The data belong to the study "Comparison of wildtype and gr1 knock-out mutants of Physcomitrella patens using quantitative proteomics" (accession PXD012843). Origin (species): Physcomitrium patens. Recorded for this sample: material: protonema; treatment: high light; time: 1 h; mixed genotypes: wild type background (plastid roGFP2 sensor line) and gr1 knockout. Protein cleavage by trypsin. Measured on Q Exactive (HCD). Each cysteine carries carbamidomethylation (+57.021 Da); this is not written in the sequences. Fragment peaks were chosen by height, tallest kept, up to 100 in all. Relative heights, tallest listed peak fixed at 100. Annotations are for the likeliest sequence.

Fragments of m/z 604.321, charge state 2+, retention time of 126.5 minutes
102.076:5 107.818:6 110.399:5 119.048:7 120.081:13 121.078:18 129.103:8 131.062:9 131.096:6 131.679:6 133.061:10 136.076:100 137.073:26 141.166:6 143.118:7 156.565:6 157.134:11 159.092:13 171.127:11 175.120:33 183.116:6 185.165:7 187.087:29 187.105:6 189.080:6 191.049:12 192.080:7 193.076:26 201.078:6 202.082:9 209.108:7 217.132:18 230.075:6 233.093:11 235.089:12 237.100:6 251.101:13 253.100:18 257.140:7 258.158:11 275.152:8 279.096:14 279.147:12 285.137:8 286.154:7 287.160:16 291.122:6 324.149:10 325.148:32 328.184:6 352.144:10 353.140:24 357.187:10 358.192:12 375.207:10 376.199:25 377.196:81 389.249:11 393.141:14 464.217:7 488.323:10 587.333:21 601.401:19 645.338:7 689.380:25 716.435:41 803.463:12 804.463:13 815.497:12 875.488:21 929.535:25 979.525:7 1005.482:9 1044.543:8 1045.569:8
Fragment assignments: 136.076 imm Y, 175.120 y1, 251.101 a2, 279.096 b2, 328.184 int VDL, 389.249 y3, 393.141 b3, 488.323 y4, 601.401 y5, 716.435 y6, 815.497 y7, 929.535 y8
Proposed peptides:
* YDNVDLVTIR | very strong
Chemical formula: C53H86N14O18 | Calculated mass: 1206.6245 Da | Share of listed intensity explained: 27% | Backbone bonds with an ion: 7 of 9 | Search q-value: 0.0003 | Neutral mass: 1206.627 Da